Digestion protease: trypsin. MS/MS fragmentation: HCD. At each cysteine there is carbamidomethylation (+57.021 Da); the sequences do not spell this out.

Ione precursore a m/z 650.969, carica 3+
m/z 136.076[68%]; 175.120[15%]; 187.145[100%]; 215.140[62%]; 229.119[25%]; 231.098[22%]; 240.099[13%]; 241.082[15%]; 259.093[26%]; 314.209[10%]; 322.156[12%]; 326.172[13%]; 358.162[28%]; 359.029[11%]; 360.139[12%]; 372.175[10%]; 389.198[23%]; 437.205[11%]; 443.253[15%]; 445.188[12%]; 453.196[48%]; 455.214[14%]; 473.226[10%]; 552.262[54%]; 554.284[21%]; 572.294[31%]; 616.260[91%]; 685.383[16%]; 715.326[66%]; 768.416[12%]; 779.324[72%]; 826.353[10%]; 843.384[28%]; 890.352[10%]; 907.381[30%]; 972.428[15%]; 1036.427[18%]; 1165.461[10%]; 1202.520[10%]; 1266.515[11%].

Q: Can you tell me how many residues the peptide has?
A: Residue count: 15.

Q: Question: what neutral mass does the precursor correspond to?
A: It is 1949.885 Da, since (m/z − 1.00728) × 3 gives that value.

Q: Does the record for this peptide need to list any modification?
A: Yes. The peptide carries the following: oxidation on M14.

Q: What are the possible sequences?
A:
1. TLVEEITEEQYYMM[Oxidation]R (strong)

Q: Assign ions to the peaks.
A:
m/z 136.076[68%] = Imm-Y; 175.120[15%] = y1; 187.145[100%] = a2; 215.140[62%] = b2; 229.119[25%] = int VE; 231.098[22%] = int TE; 240.099[13%] = ?; 241.082[15%] = int EE-H2O; 259.093[26%] = int EE; 314.209[10%] = b3; 322.156[12%] = y2; 326.172[13%] = ?; 358.162[28%] = int VEE; 359.029[11%] = ?; 360.139[12%] = int TEE; 372.175[10%] = int EEI; 389.198[23%] = y3-CH4SO; 437.205[11%] = ?; 443.253[15%] = b4; 445.188[12%] = ?; 453.196[48%] = y3; 455.214[14%] = ?; 473.226[10%] = int EEIT; 552.262[54%] = y4-CH4SO; 554.284[21%] = b5-H2O; 572.294[31%] = b5; 616.260[91%] = y4; 685.383[16%] = b6; 715.326[66%] = y5-CH4SO; 768.416[12%] = b7-H2O; 779.324[72%] = y5; 826.353[10%] = ?; 843.384[28%] = y6-CH4SO; 890.352[10%] = y6-NH3; 907.381[30%] = y6; 972.428[15%] = y7-CH4SO; 1036.427[18%] = y7; 1165.461[10%] = y8; 1202.520[10%] = y9-CH4SO; 1266.515[11%] = y9.

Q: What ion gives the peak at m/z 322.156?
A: m/z 322.156 = y2; the last 2 residues (MR), charge 1+.

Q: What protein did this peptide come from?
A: Protein THEMIS (THEMIS, Q8N1K5), residues 530 to 544.

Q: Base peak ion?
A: The peak at m/z 187.145 is assigned to a2, which represents the first 2 residues (TL), charge 1+, minus CO.

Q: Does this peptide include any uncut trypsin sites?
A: No.